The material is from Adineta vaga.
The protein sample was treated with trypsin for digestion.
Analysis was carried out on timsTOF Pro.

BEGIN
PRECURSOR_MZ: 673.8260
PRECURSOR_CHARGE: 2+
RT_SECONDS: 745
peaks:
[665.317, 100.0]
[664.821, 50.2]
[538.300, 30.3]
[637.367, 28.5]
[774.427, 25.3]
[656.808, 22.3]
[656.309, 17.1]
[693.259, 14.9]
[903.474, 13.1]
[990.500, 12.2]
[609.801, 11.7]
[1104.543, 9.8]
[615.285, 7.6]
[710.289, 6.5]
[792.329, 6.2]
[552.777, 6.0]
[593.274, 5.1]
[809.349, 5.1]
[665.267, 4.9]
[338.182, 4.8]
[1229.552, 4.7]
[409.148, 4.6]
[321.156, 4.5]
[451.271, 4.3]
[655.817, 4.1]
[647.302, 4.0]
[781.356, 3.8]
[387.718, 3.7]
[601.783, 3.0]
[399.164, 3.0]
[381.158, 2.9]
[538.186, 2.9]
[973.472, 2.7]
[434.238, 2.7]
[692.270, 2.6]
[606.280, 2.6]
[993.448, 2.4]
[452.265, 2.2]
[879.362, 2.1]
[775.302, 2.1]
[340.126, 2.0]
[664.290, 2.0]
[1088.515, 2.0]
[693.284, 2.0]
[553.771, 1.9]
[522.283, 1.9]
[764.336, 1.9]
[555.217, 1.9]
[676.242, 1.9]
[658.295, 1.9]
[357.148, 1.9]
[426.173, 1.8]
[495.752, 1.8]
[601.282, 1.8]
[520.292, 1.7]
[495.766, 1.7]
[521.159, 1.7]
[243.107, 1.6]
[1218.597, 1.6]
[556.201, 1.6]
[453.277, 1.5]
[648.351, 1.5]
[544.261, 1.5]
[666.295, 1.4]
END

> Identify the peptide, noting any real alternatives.
QNNSEHVSLYR, 99%

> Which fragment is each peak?
b2 (243.107) | y2-NH3 (321.156) | y2 (338.182) | b3-NH3 (340.126) | b3 (357.148) | y6^2+ (387.718) | b4-H2O (426.173) | y3-NH3 (434.238) | y3 (451.271) | y8^2+ (495.752) | y4-H2O (520.292) | y4 (538.300) | y9-NH3^2+ (544.261) | y9^2+ (552.777) | b5-H2O (555.217) | b5-NH3 (556.201) | y10-NH3^2+ (601.282) | y10^2+ (609.801) | y5 (637.367) | precursor-H2O^2+ (664.821) | precursor-NH3^2+ (665.317) | b6-H2O (692.270) | b6-NH3 (693.259) | b6 (710.289) | y6 (774.427) | a7 (781.356) | b7-NH3 (792.329) | b7 (809.349) | b8-NH3 (879.362) | y7 (903.474) | y8-NH3 (973.472) | y8 (990.500) | y9 (1104.543) | y10 (1218.597)

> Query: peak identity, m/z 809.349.
The ion at m/z 809.349 is b7, corresponding to the first 7 residues (QNNSEHV), charge 1+.